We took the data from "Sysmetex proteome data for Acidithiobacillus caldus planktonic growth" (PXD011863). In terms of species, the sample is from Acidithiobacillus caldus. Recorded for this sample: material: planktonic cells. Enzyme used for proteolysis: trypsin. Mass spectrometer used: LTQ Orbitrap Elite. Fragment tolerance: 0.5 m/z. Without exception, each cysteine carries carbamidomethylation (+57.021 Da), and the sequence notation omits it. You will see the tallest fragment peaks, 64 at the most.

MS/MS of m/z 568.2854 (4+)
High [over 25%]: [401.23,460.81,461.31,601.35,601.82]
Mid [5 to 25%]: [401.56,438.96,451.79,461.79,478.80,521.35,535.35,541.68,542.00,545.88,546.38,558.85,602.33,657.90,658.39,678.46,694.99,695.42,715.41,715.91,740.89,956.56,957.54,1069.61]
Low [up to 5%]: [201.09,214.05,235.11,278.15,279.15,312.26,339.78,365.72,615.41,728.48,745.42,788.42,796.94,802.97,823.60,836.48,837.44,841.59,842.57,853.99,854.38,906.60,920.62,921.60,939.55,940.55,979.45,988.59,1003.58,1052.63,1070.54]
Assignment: ITHVINYDIPNDTEAYVHR (fairly confident)
Elemental formula: C101H152N28O32
Theoretical neutral mass: 2269.1127 Da
Intensity explained: 45%
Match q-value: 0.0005
Protein match: ATP-dependent RNA helicase DeaD (deaD, A0A1E7YSS2)
Residues: 315-333
Order not shown by the fragments: I1-N6, P10-R19
Assigned peaks: 601.35 -> y10^2+; 401.23 -> y10^3+; 657.90 -> y11^2+; 715.41 -> y12^2+; 796.94 -> y13^2+; 678.46 -> b6; 956.56 -> b8; 478.80 -> b8^2+; 1069.61 -> b9; 535.35 -> b9^2+; 546.38 -> b5-H2O; 939.55 -> b8-NH3; 940.55 -> b8-NH3 isotope; 957.54 -> b8 isotope; 1070.54 -> b9 isotope